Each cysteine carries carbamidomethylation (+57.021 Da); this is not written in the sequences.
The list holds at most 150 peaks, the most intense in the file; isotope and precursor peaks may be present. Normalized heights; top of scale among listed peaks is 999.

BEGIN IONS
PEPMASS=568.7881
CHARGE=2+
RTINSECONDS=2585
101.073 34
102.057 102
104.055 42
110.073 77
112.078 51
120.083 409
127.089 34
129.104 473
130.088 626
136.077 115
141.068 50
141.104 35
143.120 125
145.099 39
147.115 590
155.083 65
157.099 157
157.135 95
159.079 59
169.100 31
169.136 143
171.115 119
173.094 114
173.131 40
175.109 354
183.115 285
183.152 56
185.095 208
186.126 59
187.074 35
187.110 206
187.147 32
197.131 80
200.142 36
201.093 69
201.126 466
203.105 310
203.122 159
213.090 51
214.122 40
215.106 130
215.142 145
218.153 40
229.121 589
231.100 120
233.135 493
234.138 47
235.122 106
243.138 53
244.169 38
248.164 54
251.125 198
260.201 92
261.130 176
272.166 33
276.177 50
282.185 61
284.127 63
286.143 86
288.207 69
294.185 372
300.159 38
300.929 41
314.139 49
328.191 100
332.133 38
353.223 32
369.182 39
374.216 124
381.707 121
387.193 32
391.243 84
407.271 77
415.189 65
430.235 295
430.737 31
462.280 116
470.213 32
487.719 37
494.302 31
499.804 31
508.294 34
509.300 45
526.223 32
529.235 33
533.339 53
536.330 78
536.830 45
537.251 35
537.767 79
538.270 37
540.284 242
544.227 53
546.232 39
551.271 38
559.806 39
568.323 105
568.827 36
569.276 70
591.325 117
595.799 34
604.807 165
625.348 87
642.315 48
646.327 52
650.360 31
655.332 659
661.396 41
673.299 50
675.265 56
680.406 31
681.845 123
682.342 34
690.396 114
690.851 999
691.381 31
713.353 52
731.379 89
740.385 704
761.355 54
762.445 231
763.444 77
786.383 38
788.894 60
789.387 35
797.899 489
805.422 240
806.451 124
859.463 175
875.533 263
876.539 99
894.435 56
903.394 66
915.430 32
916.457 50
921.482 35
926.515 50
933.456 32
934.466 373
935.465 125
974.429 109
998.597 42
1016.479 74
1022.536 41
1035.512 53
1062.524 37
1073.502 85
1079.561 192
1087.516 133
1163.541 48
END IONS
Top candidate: TTEDVEAMIK, probability 0.99
Formula: C47H81N11O19S
Calculated monoisotopic mass: 1135.5431 Da
Precursor error: +16.3 ppm
Source protein: Deoxyribose-phosphate aldolase (deoC, A0A7Z8G608)
Ion assignments:
y1 147.12
y2 260.20
y3 391.24
y4 462.28
y5 591.33
y6 690.40
y7 805.42
y8 934.47
y9 1035.51
b2 203.11
y1-H2O 129.10
y1-NH3 130.09
y3-NH3 374.22
y8-H2O 916.46
b2-H2O 185.10
b3-H2O 314.14
a2 175.11
int(VEA) 300.16
int(EAM) 332.13
int(DVEA) 415.19
imm E 102.06
imm M 104.06
y8 M+1 935.47
Likely also present: M(+15.99)ILTQTALTK [z=2] - y2 248.16, b2 261.13, y5 533.34, y6 661.40, y7 762.45, y8 875.53

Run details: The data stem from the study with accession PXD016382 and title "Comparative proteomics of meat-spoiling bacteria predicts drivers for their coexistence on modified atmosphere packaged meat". Sample details: material: bacterial cells; medium: meat simulation medium; time: exponential growth phase. The digest was prepared with trypsin. Precursors were fragmented using HCD; instrument: Q Exactive HF-X.